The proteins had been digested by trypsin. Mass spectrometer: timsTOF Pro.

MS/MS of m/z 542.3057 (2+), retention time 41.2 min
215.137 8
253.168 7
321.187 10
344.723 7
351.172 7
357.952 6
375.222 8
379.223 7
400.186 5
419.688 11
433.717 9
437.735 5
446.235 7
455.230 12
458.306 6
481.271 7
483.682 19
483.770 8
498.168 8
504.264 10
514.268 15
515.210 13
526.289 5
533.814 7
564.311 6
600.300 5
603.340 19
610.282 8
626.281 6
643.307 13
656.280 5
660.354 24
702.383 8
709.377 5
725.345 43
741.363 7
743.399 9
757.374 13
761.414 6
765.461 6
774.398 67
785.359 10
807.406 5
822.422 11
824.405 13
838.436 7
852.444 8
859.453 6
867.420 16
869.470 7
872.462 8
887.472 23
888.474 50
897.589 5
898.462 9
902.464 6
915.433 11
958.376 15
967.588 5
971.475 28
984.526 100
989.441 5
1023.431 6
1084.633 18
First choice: VPLNGVEDLK, 99%
Modifications: none | Elemental formula: C48H82N12O16 | Monoisotopic mass: 1082.5972 Da | Mass error: -0.3 ppm | Share of listed intensity explained: 37% | Cleavages seen: 8 of 9
Annotated peaks:
* 375.222 = y3
* 504.264 = y4
* 603.340 = y5
* 660.354 = y6
* 774.398 = y7
* 887.472 = y8
* 984.526 = y9
* 481.271 = b5
* 709.377 = b7
* 824.405 = b8
* 757.374 = y7-NH3
* 869.470 = y8-H2O
* 483.770 = y9-H2O++